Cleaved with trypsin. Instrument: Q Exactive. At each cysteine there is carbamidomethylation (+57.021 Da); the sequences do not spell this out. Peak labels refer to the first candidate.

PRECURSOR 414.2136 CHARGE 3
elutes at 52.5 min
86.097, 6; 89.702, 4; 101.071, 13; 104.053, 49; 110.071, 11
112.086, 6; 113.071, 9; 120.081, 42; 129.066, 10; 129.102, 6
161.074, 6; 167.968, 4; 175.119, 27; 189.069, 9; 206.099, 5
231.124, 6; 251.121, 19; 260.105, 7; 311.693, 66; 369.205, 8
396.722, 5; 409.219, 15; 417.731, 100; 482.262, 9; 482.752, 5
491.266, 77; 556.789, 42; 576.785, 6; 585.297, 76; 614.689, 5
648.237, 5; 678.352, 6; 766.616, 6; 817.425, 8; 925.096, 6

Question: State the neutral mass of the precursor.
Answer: 1239.619 Da, obtained as 3 × (m/z − 1.00728).

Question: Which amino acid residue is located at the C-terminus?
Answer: R, arginine.

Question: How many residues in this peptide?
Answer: The peptide is 10 residues long.

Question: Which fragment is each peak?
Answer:
| m/z | ion |
|---|---|
| 101.071 | a2 |
| 104.053 | Imm-M |
| 112.086 | Imm-R-NH3 |
| 120.081 | Imm-F |
| 129.066 | b2 |
| 161.074 | int GM-CO |
| 175.119 | y1 |
| 189.069 | int GM |
| 260.105 | b3 |
| 311.693 | y4++ |
| 369.205 | y5++ |
| 409.219 | y6-NH3++ |
| 417.731 | y6++ |
| 482.262 | y7-H2O++ |
| 482.752 | y7-NH3++ |
| 491.266 | y7++ |
| 556.789 | y8++ |
| 576.785 | y9-NH3++ |
| 585.297 | y9++ |
| 817.425 | y6-NH3 |

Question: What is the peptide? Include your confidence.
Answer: AGMFPDKYRR, probability 0.99

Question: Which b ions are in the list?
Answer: b2 and b3.

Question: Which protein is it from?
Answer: Uncharacterized protein (C3747_19g297, A0A2V2XA37, Trypanosoma cruzi), residues 17 to 26; it is shared, with other genes numbering 1.